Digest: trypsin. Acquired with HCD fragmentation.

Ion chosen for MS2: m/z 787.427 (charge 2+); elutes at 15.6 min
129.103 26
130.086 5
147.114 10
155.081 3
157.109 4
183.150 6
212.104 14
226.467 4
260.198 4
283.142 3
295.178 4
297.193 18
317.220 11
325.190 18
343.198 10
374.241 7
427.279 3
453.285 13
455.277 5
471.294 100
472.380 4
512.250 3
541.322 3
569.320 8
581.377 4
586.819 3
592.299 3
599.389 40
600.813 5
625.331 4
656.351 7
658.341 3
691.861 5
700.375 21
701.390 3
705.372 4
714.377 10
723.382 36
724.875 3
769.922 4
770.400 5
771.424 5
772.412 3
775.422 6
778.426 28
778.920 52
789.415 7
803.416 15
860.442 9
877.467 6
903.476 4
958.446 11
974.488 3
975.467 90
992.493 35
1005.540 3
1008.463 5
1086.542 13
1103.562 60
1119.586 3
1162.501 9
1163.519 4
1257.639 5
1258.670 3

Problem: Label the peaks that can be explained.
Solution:
y1+	147.11
y2+	260.20
y3+	317.22
y4+	374.24
y5+	471.29
y6+	599.39
y10+	1005.54
y11+	1119.59
b4+	455.28
b5+	569.32
b6+	656.35
b7+	803.42
b8+	860.44
b9+	975.47
b10+	1103.56
b11++	600.81
b12+	1257.64
b14++	714.38
y1-H2O+	129.10
y1-NH3+	130.09
y14-H2O++	700.38
b9-NH3+	958.45
b10-NH3+	1086.54
b11-NH3++	592.30
b14-H2O++	705.37
a4+	427.28
a5+	541.32
a7+	775.42
precursor-H2O++	778.43
precursor-NH3++	778.92
int. PG	155.08
int. PGG	212.10
int. PGGL	325.19

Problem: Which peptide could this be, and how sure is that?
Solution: RGQINSFGDKPGGLK, probability 99%

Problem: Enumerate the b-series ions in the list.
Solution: b4, b5, b6, b7, b8, b9, b10, b11, b12 and b14.